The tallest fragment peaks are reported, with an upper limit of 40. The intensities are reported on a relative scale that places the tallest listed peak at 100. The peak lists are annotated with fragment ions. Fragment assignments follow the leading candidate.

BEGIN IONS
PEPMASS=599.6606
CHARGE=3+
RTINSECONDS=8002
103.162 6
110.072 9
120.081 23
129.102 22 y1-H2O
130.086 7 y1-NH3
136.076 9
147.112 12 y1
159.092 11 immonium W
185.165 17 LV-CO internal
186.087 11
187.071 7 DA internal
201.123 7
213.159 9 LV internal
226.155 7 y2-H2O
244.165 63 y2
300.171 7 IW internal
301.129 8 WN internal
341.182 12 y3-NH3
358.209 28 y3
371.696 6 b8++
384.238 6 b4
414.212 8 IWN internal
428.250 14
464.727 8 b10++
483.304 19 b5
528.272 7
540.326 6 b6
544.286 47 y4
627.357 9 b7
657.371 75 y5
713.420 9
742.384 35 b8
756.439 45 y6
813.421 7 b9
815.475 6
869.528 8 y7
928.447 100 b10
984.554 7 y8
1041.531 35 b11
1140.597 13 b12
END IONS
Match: GRVAVGSDADLVIWNPK
How sure: near certain, 99%
Modified residues: none
Molecular formula: C80H129N23O24
Intensity explained: 86%
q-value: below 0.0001
Protein match: Dihydropyrimidinase-related protein 4 (DPYSL4, O14531)
Position in protein: 399-415
Order not shown by the fragments: G1-A4

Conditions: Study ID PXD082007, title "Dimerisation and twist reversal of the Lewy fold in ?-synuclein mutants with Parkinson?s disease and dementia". In terms of species, the sample is from Homo sapiens. Sample conditions: material: brain; extract: sarkosyl-insoluble fraction; clinical group: Parkinson's disease; method: label-free LC-MS/MS, Q Exactive Plus. Protein cleavage by trypsin. Tandem mass spectra were obtained by HCD.